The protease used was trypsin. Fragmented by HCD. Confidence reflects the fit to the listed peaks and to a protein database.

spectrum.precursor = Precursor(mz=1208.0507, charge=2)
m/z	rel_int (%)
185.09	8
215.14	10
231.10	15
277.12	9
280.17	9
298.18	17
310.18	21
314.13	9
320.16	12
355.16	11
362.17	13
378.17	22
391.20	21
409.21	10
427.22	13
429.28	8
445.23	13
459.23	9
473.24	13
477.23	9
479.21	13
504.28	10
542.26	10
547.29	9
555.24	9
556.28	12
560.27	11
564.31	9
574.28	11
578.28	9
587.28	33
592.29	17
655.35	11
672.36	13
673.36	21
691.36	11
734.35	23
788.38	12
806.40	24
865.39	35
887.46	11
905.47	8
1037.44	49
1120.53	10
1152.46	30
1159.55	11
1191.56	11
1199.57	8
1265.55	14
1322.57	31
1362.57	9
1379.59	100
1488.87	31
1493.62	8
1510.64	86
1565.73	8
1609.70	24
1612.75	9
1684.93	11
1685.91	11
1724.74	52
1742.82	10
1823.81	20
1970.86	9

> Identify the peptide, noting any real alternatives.
LTTEFVDVMGGLDGDMFNYYK
Reliability: firm, 99%

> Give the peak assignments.
1379.59 y12, 1510.64 y13, 1724.74 y15, 1037.44 y8, 865.39 y6, 587.28 y4, 1322.57 y11, 1152.46 y9, 1609.70 y14, 806.40 b7, 734.35 y5, 378.17 internal-TEF, 673.36 b6-H2O, 310.18 y2, 1823.81 y16, 298.18 b3-H2O, 231.10 internal-TE, 1265.55 y10, 445.23 b4, 473.24 y3, 427.22 b4-H2O, 362.17 internal-FVD, 479.21 internal-TTEF, 788.38 b7-H2O, 887.46 b8-H2O, 691.36 b6, 215.14 b2, 1970.86 y17, 477.23 internal-TEFV, 1362.57 y12-NH3, 277.12 internal-EF, 1493.62 y13-NH3, 905.47 b8

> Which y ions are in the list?
y2, y3, y4, y5, y6, y8, y9, y10, y11, y12, y13, y14, y15, y16 and y17.